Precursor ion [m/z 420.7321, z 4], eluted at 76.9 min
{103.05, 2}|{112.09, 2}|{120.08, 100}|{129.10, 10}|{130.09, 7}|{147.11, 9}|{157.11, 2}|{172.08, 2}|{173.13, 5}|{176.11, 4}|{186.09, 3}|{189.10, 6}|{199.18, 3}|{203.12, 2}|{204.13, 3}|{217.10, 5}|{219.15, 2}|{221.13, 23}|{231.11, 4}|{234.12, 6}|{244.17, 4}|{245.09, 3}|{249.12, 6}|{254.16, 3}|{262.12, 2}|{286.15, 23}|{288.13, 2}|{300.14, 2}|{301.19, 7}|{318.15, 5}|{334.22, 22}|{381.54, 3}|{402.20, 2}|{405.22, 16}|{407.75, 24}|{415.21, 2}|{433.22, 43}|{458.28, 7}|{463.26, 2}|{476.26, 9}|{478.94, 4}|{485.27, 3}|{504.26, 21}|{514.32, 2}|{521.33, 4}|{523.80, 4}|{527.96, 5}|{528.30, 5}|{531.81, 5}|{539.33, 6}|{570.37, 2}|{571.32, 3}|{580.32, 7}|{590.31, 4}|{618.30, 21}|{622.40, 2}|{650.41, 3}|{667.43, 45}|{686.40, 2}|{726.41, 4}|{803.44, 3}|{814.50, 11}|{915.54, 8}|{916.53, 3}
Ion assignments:
120.08 → Imm-F
667.43 → y6
433.22 → b3
407.75 → y7^2
221.13 → internal FT-28
286.15 → b2
334.22 → y6^2
618.30 → b5
504.26 → b4
405.22 → a3
814.50 → y7
129.10 → y1-18
147.11 → y1
476.26 → a4
915.54 → y8
458.28 → y8^2
130.09 → y1-17
301.19 → y3
580.32 → y10-17^2
234.12 → internal NF-28
249.12 → internal FT
531.81 → y9^2
590.31 → a5
231.11 → internal FT-18
254.16 → internal PR
186.09 → internal AN
204.13 → y2
514.32 → internal FPRL
570.37 → y5
415.21 → b3-18
112.09 → Imm-R-17
262.12 → internal NF
Best candidate: REFANFTFPRLPGK [firm]
PTMs: none
Precursor error: +2.9 ppm
Intensity explained: 81%
Bonds covered: 11 of 13
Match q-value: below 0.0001
Protein's organism: Mus musculus
Neutral mass: 1678.899 Da
Order taken from the database: R1-E2, R10-L11

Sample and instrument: In terms of species, the sample is from Mus musculus. Sample details: strain: C57BL/10J; extract: SDS lysate, MED FASP LysC and trypsin digest. The protease used was trypsin. Note that the data were acquired on Q Exactive HF with HCD fragmentation.